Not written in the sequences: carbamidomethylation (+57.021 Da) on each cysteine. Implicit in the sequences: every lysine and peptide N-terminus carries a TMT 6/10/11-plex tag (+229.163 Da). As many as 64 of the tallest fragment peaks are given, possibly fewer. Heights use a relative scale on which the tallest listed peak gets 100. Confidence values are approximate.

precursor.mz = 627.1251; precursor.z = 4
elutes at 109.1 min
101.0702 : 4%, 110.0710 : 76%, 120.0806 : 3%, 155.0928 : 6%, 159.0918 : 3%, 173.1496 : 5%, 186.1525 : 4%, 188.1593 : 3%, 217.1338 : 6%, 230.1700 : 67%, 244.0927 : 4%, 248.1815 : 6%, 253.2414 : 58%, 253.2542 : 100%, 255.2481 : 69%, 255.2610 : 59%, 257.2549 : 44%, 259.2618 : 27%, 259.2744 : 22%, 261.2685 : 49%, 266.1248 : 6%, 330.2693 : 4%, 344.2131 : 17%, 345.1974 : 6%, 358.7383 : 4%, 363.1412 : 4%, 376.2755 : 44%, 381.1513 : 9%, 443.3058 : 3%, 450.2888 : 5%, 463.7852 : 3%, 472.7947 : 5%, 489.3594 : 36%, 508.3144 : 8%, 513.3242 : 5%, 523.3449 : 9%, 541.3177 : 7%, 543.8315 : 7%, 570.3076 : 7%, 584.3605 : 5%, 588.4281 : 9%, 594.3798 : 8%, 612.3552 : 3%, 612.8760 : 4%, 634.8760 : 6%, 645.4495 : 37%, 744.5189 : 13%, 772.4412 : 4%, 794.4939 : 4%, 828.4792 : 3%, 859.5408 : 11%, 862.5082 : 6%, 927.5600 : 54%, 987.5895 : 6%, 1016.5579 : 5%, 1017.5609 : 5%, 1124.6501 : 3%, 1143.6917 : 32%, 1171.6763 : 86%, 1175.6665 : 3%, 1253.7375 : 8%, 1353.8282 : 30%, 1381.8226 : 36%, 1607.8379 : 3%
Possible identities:
#1 NPEKPFPLHQDVGVLK	confident, 99%
Mods: only the fixed ones; Calculated mass: 2504.4724 Da; Backbone bonds with an ion: 12 of 15; Taxon: Mytilus galloprovincialis
Peak identities:
m/z 376.2755: y1 +K
m/z 489.3594: y2 +L
m/z 588.4281: y3 +V
m/z 645.4495: y4 +G
m/z 744.5189: y5 +V
m/z 859.5408: y6 +D
m/z 1124.6501: y8 +HQ
m/z 344.2131: b1 +N
m/z 570.3076: b3 +PE
m/z 927.5600: b4 +K
m/z 1171.6763: b6 +PF
m/z 634.8760: b7++ +P
m/z 1381.8226: b8 +L
m/z 1143.6917: a6
m/z 1353.8282: a8
m/z 381.1513: int. HQD
m/z 584.3605: int. PEK
m/z 828.4792: int. PEKPF
m/z 101.0702: imm Q
m/z 110.0710: imm H
m/z 120.0806: imm F
m/z 230.1700: tag ion

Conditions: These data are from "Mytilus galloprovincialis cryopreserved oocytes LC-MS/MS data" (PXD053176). The sample is from Mytilus galloprovincialis. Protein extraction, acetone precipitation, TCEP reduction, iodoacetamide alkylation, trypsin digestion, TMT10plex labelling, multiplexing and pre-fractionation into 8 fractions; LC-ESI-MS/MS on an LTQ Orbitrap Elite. The sample: material: oocytes; multiplexed conditions: seawater control, DMSO 1.5 M, ethylene glycol 1.5 M, each cryoprotectant with flash freezing or monitored slow freezing; fraction: 6. enzyme=trypsin. The measurements were made on LTQ Orbitrap Elite.